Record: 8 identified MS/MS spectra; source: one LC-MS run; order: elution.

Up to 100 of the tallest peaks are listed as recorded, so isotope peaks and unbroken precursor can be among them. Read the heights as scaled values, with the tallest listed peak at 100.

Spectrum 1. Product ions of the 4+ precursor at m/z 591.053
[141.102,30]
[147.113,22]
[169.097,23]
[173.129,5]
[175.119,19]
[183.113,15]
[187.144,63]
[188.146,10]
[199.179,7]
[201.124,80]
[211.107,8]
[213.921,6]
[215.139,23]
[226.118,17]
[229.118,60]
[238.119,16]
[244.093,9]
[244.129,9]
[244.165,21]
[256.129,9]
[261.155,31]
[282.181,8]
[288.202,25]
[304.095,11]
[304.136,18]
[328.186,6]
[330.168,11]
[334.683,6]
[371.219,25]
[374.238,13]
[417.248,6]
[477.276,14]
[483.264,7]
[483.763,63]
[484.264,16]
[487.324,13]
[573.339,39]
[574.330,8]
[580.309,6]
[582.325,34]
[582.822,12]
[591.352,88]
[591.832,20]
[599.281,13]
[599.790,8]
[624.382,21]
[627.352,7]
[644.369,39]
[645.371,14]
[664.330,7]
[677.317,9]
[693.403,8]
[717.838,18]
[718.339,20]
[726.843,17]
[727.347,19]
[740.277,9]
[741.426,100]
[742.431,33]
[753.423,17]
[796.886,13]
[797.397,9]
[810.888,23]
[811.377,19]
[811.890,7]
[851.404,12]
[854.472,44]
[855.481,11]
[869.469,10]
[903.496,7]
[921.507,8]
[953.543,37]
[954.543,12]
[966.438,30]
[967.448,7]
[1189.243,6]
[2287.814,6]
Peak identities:
- 741.426: y7
- 644.369: y6
- 573.339: y5
- 742.431: y7+i
- 371.219: y7²⁺
- 288.202: y2
- 810.888: b16²⁺
- 718.339: b14-NH3²⁺
- 175.119: y1
- 727.347: b14²⁺+i
- 717.838: b14-H2O²⁺
- 226.118: int PAG
- 726.843: b14²⁺
- 238.119: int PAS-H2O
- 645.371: y6+i
- 599.281: b11²⁺
- 256.129: int PAS
- 627.352: y6-NH3
- 417.248: y3
ID: GQGREESREPAPASPAPAGVEIR, probability 90%

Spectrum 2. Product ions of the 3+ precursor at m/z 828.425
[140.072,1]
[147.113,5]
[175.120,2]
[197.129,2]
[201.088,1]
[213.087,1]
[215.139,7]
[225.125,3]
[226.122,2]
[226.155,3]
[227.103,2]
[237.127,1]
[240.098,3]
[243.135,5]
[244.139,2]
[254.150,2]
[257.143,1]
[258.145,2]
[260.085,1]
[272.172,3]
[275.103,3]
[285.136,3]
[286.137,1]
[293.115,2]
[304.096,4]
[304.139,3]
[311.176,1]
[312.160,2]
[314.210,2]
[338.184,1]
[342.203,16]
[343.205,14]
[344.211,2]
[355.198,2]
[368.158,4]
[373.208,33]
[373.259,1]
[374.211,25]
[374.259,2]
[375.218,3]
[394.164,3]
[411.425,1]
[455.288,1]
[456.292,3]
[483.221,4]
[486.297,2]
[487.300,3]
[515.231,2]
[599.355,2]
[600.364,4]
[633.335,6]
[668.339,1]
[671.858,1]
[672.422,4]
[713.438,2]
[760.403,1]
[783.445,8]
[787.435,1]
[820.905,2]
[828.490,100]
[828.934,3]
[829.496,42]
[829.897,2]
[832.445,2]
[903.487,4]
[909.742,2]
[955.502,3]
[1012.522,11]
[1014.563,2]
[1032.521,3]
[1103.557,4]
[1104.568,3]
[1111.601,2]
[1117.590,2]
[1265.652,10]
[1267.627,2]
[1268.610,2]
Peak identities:
- 215.139: a2
- 147.113: y1
- 243.135: b2
- 903.487: y8
- 1103.557: y10
- 225.125: b2-H2O
- 1032.521: y9
- 1104.568: y10+i
- 1267.627: b11
- 312.160: b3-H2O
- 832.445: y7
- 668.339: b6-H2O
ID: ELSAERPLNEQIAEAEADEIKK, probability 90%

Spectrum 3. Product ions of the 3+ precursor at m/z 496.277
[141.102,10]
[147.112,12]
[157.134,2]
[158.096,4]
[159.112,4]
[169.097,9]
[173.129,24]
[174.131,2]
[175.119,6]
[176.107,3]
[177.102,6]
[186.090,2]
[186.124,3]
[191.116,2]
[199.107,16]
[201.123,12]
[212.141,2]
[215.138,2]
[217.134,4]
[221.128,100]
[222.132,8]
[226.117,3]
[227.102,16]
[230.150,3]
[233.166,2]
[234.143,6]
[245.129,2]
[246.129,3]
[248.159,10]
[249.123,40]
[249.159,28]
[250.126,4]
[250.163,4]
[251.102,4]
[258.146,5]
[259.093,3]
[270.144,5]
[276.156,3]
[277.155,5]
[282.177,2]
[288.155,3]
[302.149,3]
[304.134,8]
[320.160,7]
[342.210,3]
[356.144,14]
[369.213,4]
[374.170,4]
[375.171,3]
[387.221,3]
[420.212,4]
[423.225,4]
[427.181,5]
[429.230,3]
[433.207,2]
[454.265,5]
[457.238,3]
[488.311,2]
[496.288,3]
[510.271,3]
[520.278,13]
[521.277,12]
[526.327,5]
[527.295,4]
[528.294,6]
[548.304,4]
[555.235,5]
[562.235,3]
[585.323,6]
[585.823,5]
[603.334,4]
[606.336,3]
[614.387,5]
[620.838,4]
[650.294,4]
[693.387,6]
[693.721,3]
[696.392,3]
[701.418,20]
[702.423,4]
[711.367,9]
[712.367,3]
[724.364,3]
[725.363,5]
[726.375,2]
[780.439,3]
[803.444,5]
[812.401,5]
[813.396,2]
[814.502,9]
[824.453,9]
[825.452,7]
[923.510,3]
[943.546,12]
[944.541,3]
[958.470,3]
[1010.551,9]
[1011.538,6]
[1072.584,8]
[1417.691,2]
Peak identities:
- 249.159: a2
- 147.112: y1
- 1010.551: y9
- 824.453: y7
- 711.367: y6
- 825.452: y7+i
- 234.143: y2
- 277.155: b2
- 250.163: a2+i
- 420.212: y4
- 548.304: y5
- 712.367: y6+i
- 923.510: y8
ID: LYSLSVLYKGESK, probability 90%
Likely co-fragmented peptide: KNVGQFSGFPFEK (3+), giving y2 276.156, y3 423.225, y4 520.278, b5 527.295, y6 724.364, y8 958.470

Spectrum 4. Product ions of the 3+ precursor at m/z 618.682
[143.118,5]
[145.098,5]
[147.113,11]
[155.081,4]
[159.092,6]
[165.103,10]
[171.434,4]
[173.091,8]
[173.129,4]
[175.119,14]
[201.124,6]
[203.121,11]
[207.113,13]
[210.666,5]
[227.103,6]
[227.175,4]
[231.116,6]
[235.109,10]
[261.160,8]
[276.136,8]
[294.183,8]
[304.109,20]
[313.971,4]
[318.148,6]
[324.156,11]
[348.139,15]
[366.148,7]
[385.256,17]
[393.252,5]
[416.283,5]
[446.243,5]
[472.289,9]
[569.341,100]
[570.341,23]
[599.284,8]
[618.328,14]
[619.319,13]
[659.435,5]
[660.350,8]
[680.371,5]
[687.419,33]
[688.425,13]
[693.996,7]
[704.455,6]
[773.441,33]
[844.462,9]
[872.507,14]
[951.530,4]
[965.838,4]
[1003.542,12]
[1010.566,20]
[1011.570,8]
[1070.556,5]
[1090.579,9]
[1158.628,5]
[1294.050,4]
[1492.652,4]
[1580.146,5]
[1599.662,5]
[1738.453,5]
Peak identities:
- 569.341: y5
- 687.419: b7
- 570.341: y5+i
- 1010.566: b10
- 385.256: y3
- 175.119: y1
- 688.425: b7+i
- 324.156: int PPE
- 472.289: y4
- 844.462: y7
- 599.284: int PPEFQ
- 1011.570: b10+i
- 1070.556: y9
- 680.371: y6-NH3
ID: KLFIGGAPPEFQPSPLR, probability 90%

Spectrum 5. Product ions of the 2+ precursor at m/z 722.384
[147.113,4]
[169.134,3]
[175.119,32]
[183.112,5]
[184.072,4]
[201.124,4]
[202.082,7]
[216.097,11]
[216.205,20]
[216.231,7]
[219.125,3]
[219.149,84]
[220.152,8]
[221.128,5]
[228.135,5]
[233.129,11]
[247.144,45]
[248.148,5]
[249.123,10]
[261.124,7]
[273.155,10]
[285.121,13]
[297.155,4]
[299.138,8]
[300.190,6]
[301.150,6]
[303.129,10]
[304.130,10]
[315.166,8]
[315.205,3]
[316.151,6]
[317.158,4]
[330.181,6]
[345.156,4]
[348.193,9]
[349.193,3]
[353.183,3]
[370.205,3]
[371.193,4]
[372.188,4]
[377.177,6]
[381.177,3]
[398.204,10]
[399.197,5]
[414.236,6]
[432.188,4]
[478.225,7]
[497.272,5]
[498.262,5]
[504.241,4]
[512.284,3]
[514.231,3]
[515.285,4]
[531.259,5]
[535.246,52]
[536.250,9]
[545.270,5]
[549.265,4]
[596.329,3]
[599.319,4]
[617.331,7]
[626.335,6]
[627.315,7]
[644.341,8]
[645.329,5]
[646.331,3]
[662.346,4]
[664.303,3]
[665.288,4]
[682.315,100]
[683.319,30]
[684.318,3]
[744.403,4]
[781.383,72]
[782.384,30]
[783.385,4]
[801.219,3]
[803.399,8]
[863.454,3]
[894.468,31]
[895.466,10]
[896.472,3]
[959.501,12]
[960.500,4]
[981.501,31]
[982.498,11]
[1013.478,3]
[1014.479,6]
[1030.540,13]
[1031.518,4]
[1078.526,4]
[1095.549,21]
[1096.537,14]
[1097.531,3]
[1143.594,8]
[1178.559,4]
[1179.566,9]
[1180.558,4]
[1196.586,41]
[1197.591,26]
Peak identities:
- 175.119: y1
- 1030.540: y9
- 959.501: y8
- 273.155: a4
- 803.399: y6
- 617.331: y5
- 202.082: b3
- 301.150: b4
- 414.236: b5
- 504.241: y4
- 960.500: y8+i
- 184.072: b3-H2O
- 599.319: y5-H2O
ID: GSGVIAGVWLEEAR, probability 90%
Likely co-fragmented peptide: VFTNSLVFGTSDR (2+), giving b2 247.144, b3 348.193, y3 377.177, y4 478.225, y5 535.246, b5 549.265, y6 682.315, y7 781.383, y8 894.468, y9 981.501, y10 1095.549, y11 1196.586

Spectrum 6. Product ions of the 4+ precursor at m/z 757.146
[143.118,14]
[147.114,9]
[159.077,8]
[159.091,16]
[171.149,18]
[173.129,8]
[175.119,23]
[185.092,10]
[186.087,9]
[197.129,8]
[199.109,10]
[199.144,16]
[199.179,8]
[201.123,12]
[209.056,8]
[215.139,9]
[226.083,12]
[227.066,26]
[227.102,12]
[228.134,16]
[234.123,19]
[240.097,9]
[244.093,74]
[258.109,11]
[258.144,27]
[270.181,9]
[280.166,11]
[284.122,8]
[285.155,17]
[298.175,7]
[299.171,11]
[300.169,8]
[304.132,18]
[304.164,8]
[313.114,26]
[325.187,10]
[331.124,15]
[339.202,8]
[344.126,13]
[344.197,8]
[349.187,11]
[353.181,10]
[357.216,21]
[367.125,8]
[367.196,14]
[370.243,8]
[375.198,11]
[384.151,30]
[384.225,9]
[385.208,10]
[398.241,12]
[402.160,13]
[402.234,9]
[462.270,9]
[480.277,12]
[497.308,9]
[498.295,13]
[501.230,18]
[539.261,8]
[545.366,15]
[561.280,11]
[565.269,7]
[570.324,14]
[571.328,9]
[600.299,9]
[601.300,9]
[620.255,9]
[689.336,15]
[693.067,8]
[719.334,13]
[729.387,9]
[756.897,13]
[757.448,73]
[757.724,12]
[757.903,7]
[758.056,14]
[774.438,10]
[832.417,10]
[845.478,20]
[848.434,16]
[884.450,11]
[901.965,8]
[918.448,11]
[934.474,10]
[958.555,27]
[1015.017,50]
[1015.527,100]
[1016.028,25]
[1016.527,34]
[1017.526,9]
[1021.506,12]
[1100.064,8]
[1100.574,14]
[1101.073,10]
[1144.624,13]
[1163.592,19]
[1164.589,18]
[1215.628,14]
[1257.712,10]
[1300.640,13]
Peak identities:
- 1015.527: y18²⁺+i
- 244.093: b2
- 1015.017: y18²⁺
- 1016.527: y18²⁺+3i
- 384.151: b4-H2O
- 258.144: int SAV
- 227.066: b2-NH3
- 313.114: b3-H2O
- 1016.028: y18²⁺+2i
- 1163.592: y10
- 501.230: b5
- 1164.589: y10+i
- 285.155: int VQG
- 228.134: int GVA
- 331.124: b3
- 545.366: y5
- 1100.574: y20²⁺+i
- 402.160: b4
- 1300.640: y11
- 398.241: int VQGL
- 226.083: b2-H2O
- 299.171: int QGL
- 884.450: b9
- 1101.073: y20²⁺+2i
- 600.299: b6
- 270.181: int AVV
- 147.114: y1
- 384.225: int VVQG
- 601.300: int PEGVAF
- 1100.064: y20²⁺
- 901.965: y16²⁺
- 284.122: int PEG
ID: DQSAVVVQGLPEGVAFKHPENYDLATLK, probability 90%

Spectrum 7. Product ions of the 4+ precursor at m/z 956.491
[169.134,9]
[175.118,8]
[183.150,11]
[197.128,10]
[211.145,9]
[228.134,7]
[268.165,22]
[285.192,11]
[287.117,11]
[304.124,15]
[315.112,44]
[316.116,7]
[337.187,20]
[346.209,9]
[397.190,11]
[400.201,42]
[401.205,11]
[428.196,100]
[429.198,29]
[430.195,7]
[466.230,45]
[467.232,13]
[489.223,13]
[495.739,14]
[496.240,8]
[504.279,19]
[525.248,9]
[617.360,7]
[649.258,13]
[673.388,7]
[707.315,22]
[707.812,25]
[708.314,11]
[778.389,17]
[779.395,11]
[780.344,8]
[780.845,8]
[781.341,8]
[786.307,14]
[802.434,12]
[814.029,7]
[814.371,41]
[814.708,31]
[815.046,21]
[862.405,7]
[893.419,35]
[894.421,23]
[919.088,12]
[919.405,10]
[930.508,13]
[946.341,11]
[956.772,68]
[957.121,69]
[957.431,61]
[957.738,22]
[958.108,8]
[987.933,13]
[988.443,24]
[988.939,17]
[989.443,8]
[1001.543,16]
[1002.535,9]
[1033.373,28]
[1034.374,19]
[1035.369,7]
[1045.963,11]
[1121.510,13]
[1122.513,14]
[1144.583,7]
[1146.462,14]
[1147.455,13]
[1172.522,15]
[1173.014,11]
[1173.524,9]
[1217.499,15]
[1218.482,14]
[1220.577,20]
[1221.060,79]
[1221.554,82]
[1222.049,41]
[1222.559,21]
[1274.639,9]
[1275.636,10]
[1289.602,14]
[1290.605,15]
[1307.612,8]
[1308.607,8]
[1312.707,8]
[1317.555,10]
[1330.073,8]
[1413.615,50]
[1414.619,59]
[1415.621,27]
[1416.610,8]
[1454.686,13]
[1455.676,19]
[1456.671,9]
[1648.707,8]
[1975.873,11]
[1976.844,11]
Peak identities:
- 504.279: y5
- 1001.543: y10
- 930.508: y9
- 802.434: y8
- 1275.636: y12+i
- 1274.639: y12
- 346.209: y3
- 617.360: y6
ID: AHGLLDSHTVLQISSAKPSDAGTYVC[Carbamidomethyl]LAQNALGTAQK, probability 90%
Likely co-fragmented peptide: LPGC[Carbamidomethyl]PPGVDPMVSFPVALSC[Carbamidomethyl]HC[Carbamidomethyl]GPC[Carbamidomethyl]R (3+), giving y1 175.118, b2 211.145, b3 268.165, b4 428.196, y4 489.223, b5 525.248, y5 649.258, b8 778.389, b9 893.419, y7 946.341, y8 1033.373, b11 1121.510, y9 1146.462, y10 1217.499, b12 1220.577, b13 1307.612, y12 1413.615, b14 1454.686

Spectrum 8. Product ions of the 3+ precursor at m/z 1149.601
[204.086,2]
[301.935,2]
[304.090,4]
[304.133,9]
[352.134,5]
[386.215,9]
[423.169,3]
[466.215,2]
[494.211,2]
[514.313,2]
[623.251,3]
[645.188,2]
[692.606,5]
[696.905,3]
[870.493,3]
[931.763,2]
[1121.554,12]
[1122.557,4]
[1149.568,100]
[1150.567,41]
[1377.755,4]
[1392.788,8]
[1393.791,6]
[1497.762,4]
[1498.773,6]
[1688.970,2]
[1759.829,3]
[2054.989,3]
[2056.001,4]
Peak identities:
- 386.215: y4
- 1392.788: y13
- 1393.791: y13+i
- 352.134: b3
- 2056.001: b21+i
- 623.251: b6
- 1759.829: b18
- 870.493: y8
- 696.905: y13²⁺
- 2054.989: b21
- 423.169: b4
- 514.313: y5
- 466.215: a5
- 494.211: b5
ID: MGYAAEAPYDAIHVGAAAPVVPQALIDQLKPGGR, probability 90%

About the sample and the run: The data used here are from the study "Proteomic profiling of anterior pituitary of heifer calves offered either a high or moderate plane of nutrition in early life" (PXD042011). Sample from Bos taurus. The sample: material: anterior pituitary; time: 21 weeks of age. The protein sample was treated with trypsin for digestion. Precursors were fragmented using HCD; instrument: Q Exactive HF.